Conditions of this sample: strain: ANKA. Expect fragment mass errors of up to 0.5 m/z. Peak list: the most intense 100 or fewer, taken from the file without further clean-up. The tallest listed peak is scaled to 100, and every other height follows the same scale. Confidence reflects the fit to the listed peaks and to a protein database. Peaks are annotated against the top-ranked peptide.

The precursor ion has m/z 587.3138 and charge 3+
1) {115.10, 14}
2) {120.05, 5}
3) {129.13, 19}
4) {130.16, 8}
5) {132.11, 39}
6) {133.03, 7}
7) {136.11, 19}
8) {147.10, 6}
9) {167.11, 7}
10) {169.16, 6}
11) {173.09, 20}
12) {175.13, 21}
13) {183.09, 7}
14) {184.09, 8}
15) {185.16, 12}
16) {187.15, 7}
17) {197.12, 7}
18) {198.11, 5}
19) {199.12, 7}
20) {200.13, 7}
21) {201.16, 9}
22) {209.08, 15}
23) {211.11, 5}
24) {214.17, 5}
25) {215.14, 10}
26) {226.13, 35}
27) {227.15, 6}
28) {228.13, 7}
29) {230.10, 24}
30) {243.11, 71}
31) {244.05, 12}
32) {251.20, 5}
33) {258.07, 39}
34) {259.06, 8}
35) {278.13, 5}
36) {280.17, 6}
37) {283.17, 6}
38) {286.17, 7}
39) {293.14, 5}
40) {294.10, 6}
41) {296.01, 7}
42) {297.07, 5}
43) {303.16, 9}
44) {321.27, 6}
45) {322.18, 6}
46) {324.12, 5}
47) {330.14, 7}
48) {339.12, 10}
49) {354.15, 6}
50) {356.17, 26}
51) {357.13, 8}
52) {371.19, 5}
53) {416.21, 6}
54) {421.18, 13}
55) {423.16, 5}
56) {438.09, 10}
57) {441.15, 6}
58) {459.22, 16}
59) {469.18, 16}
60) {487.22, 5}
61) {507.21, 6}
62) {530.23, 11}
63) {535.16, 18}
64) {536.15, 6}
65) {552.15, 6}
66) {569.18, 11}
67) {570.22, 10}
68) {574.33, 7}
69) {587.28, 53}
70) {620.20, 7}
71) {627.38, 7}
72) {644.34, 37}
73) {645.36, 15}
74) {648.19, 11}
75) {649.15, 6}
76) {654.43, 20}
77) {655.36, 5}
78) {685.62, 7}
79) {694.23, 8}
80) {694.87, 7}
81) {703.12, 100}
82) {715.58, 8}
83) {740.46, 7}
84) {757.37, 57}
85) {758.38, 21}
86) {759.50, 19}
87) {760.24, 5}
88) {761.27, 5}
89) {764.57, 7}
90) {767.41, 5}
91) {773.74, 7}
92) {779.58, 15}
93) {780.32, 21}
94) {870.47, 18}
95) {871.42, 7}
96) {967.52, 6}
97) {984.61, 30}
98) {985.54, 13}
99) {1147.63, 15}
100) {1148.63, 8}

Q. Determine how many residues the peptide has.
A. Length: 14 residues.

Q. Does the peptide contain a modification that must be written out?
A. Yes, modified as follows: carbamidomethylation on C5.

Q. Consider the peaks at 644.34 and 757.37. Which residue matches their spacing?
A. The distance between the peaks is 113.03, which fits the residue mass of leucine or isoleucine (L/I), 113.08.

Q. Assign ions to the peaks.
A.
mz,ion
175.13,y1 +R
303.16,y2 +K
416.21,y3 +I
530.23,y4 +N
644.34,y5 +N
757.37,y6 +L
870.47,y7 +I
984.61,y8 +N
1147.63,y9 +Y
574.33,y9(2+)
654.43,y10(2+) +C(+57.02)
703.12,y11(2+) +P
469.18,y11(3+)
243.11,b2 +NQ
356.17,b3 +L
286.17,y2-NH3
627.38,y5-NH3
740.46,y6-NH3
226.13,b2-NH3
339.12,b3-NH3
215.14,a2
136.11,Y immonium
357.13,b3 M+1
645.36,y5 M+1
758.38,y6 M+1
871.42,y7 M+1
985.54,y8 M+1
1148.63,y9 M+1

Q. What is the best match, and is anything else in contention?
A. NQLPC(+57.02)YNILNNIKR
Estimated confidence: almost certain, 99%

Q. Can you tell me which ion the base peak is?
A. Identity of m/z 703.12: y11(2+) - the last 11 residues (PCYNILNNIKR), charge 2+.